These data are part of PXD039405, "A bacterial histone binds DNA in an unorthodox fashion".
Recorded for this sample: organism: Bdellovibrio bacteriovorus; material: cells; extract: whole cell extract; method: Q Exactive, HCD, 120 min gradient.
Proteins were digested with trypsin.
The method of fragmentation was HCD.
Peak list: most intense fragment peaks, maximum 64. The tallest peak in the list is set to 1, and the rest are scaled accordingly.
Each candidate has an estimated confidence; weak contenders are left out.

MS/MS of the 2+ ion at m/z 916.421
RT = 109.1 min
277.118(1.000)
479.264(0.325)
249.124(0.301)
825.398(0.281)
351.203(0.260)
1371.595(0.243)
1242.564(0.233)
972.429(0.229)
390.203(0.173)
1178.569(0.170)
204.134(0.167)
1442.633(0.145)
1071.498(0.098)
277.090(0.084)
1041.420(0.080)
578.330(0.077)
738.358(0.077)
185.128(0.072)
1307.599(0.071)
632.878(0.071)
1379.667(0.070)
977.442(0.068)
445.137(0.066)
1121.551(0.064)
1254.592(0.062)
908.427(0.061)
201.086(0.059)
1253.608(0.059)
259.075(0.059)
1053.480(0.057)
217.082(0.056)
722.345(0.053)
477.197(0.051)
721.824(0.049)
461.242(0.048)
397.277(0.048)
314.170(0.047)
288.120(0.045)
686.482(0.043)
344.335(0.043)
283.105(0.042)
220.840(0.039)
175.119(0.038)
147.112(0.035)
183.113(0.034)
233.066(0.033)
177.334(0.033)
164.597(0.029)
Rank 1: FEIAEGNVM[Oxidation]SC[Carbamidomethyl]VGAFGK (prob. 99%)
Formula: C79H122N20O26S2
Intensity explained: 77%
Backbone bonds with an ion: 13 of 16
Precursor neutral mass: 1830.827 Da
Stretches of unproven order: F1-E2, G6-N7, G13-A14
Peak identities: b2 = 277.118, y5 = 479.264, a2 = 249.124, y8 = 825.398, y3 = 351.203, y13 = 1371.595, y12 = 1242.564, y9 = 972.429, b3 = 390.203, y12-CH4SO = 1178.569, y2 = 204.134, y14 = 1442.633, y10 = 1071.498, y6 = 578.330, y7 = 738.358, internal IA = 185.128, y13-CH4SO = 1307.599, y9-CH4SO = 908.427, internal AE = 201.086, y10-H2O = 1053.480, y14++ = 721.824, b4 = 461.242, internal EIA = 314.170, y1 = 147.112